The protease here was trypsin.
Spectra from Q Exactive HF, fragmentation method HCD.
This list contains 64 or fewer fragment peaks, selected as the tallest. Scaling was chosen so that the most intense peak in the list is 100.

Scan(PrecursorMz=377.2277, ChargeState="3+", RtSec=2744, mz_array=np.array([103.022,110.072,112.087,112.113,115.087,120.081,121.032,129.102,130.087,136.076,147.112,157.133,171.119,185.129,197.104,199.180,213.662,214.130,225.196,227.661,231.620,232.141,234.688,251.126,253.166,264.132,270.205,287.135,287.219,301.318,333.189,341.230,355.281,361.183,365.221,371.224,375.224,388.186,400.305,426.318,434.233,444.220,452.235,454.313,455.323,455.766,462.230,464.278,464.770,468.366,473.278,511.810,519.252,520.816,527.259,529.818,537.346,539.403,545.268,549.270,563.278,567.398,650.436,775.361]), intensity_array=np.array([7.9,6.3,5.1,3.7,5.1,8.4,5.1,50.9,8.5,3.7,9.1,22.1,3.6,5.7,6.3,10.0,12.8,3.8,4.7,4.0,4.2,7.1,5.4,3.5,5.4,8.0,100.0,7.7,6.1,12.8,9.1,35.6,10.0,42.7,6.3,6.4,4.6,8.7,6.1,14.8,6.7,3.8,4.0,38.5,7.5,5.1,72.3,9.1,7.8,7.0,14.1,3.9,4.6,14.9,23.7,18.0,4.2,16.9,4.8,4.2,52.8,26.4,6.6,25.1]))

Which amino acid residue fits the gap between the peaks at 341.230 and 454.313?
The distance between the peaks is 113.083, which fits the residue mass of leucine or isoleucine (L/I), 113.084.

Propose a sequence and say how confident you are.
  ALRLLTTGRE: 0.99

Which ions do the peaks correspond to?
361.183 y3
462.230 y4
231.620 y4^2+
563.278 y5
473.278 y8^2+
529.818 y9^2+
185.129 b2
341.230 b3
171.119 b3^2+
454.313 b4
227.661 b4^2+
567.398 b5
287.135 y2-NH3
444.220 y4-H2O
545.268 y5-H2O
464.278 y8-H2O^2+
464.770 y8-NH3^2+
520.816 y9-H2O^2+
650.436 b6-H2O
157.133 a2
426.318 a4
539.403 a5
371.224 precursor-H2O^3+
214.130 int. GR
112.087 R-NH3 immonium

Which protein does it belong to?
Vacuolar protein sorting-associated protein VTA1 homolog (Vta1, Q9CR26), residues 300 to 309.